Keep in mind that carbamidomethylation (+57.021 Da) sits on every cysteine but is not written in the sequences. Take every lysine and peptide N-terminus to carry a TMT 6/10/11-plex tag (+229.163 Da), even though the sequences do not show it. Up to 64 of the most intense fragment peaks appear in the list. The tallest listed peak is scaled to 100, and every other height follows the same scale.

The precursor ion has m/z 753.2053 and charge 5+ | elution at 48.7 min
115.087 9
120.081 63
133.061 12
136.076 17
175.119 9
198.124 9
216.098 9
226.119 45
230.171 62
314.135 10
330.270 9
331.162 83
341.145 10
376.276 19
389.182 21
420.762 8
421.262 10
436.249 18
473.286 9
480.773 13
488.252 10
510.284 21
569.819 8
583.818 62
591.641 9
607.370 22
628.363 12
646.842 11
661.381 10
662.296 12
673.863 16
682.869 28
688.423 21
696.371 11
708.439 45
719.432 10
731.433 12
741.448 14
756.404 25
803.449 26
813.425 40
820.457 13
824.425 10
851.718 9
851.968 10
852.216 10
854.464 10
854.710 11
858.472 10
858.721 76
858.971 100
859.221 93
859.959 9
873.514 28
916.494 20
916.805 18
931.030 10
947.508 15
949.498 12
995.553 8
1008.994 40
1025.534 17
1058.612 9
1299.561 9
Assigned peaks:
| m/z | ion |
|---|---|
| 331.162 | y3 |
| 688.423 | y4 |
| 803.449 | y5 |
| 873.514 | y11 2+ |
| 931.030 | y12 2+ |
| 995.553 | y13 2+ |
| 662.296 | b4 |
| 510.284 | b5 2+ |
| 583.818 | b6 2+ |
| 682.869 | b8 2+ |
| 756.404 | b9 2+ |
| 813.425 | b10 2+ |
| 1008.994 | b13 2+ |
| 949.498 | b18 3+ |
| 1025.534 | b20 3+ |
| 216.098 | y2-H2O |
| 314.135 | y3-NH3 |
| 673.863 | b8-H2O 2+ |
| 731.433 | int. PKFE |
| 120.081 | imm. F |
| 230.171 | cleaved tag |
Ranking:
1. GEMDKFPTFNFEDPKFEVLDKPQS	firm
Mods: only the fixed ones
Theoretical neutral mass: 3760.9834 Da
Error: +1.8 ppm
Explained intensity: 43%
Cleavages seen: 13 of 23
Protein match: ATP synthase peripheral stalk subunit F6, mitochondrial (Atp5pf, P21571)
Observed mass: 3760.990 Da

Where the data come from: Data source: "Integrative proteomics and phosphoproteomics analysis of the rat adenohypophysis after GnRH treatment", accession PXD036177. The analysed material came from Rattus norvegicus. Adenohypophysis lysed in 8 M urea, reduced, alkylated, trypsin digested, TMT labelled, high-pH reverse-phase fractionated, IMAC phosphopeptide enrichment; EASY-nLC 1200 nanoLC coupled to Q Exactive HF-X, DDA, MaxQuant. Proteolysis was carried out with trypsin. Tandem mass spectra were obtained by HCD.